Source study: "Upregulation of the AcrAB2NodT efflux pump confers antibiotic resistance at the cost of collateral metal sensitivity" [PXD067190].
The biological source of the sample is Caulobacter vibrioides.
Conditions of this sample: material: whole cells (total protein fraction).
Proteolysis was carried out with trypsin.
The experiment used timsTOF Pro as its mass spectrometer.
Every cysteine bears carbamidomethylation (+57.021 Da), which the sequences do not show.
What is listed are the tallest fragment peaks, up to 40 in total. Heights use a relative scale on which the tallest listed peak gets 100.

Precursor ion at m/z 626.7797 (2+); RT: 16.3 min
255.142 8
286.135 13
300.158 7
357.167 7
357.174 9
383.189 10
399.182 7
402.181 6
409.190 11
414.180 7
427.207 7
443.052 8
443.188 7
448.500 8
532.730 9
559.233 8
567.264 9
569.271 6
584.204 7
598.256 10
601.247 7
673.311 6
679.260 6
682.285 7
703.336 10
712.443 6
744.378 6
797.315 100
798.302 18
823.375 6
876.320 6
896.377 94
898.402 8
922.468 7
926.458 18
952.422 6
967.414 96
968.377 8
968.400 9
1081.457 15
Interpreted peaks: y3 409.190, y5 567.264, y6 682.285, y7 797.315, y8 896.377, y9 967.414, b3 286.135, b4 357.174
Assignment: GDIAVDDASMMK
P(correct): 0.99
Mods: none
Explained intensity: 56%
Bonds covered: 6 of 11
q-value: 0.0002
Order taken from the database: G1-I3, A8-S9, M10-K12